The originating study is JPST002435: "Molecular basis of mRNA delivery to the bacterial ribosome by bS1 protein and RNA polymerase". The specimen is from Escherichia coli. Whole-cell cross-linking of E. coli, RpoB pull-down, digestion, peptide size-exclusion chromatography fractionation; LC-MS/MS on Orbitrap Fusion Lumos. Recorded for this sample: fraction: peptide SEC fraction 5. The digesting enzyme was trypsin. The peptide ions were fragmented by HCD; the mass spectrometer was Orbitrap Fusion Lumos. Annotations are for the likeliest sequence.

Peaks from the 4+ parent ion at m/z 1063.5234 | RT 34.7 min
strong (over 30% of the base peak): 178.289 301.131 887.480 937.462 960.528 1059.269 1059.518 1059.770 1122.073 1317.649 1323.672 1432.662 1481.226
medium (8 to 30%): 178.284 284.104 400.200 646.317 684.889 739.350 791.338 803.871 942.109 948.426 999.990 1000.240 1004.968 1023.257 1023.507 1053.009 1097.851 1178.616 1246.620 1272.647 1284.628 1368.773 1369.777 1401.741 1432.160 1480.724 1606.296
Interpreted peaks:
mz,ion
301.13,b2+
1059.77,precursor-NH3++++ M+2
1059.52,precursor-NH3++++ M+1
1481.23,y27++ M+1
1317.65,y35+++
1059.27,precursor-NH3++++
960.53,y8+
1122.07,y20++
400.20,b3+
1480.72,y27++
1004.97,b17++
1272.65,y23++
948.43,b16++
1097.85,b29+++
1178.62,y21++
646.32,b10++
739.35,b12++
1284.63,y34+++
803.87,b13++
791.34,b6+
First choice: YHVDFEHLHIGEETGMIC(+57.02)VSRPTNPTGNVITDEELLK
Certainty: 90%
Modified residues: carbamidomethylation on C18; Formula: C185H288N50O61S2; Calculated mass: 4250.0412 Da; Precursor mass error: +5.5 ppm; Backbone bonds with an ion: 10 of 36; Protein match: Valine--pyruvate aminotransferase (avtA, P09053); Protein positions: 167-203; Protein's organism: Escherichia coli